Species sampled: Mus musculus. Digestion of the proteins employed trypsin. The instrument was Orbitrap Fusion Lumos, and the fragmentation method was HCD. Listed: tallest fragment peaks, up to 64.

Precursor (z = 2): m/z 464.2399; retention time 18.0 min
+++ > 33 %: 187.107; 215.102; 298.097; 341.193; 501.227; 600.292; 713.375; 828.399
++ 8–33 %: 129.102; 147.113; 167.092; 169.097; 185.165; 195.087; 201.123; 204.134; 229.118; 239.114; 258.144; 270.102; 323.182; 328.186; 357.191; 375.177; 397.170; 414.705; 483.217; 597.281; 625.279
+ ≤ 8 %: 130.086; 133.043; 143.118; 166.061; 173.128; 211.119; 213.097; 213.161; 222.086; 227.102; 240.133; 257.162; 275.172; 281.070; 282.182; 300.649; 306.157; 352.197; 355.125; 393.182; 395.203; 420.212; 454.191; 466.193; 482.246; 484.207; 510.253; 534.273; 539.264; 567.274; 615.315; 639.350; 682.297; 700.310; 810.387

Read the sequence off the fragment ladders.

The precursor is at m/z 464.2399, its charge is 2+, and its neutral mass is 926.465 Da.

y series (read from the C-terminus; start 19.018, water plus a proton):
y1 147.113: +128.095 = K
y2 204.134: +57.021 = G
y3 341.193: +137.059 = H
y4 501.227: +160.034 = C(+57.02)
y5 600.292: +99.065 = V
y6 713.375: +113.083 = L/I
y7 828.399: +115.024 = D
From the last y ion to the whole peptide (MH+): 99.07 = V

The b-ion series, read from the N-terminus, with a start of 1.007 (one proton):
b2 215.102: +214.095 = possibly D + V
b3 328.186: +113.084 = L/I

The matched sequence, VDLVC[Carbamidomethyl]HGK, has a theoretical mass of 926.464 Da. The steps do not tell L from I, so the letters chosen there are not shown by the ladders.

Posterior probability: 99%
Fragment ions: y1-H2O at 129.10, y1-NH3 at 130.09, Imm-C(cam) at 133.04, y1 at 147.11, HG-CO internal at 167.09, LV-CO internal at 185.17, a2 at 187.11, HG internal at 195.09, DL-CO internal at 201.12, y2 at 204.13, LV internal at 213.16, b2 at 215.10, DL internal at 229.12, C[Carbamidomethyl]H-CO internal at 270.10, C[Carbamidomethyl]H internal at 298.10, y5^2+ at 300.65, y3-H2O at 323.18, b3 at 328.19, y3 at 341.19, y6^2+ at 357.19, y7^2+ at 414.71, y4 at 501.23, y5 at 600.29, y6 at 713.38, y7-H2O at 810.39, y7 at 828.40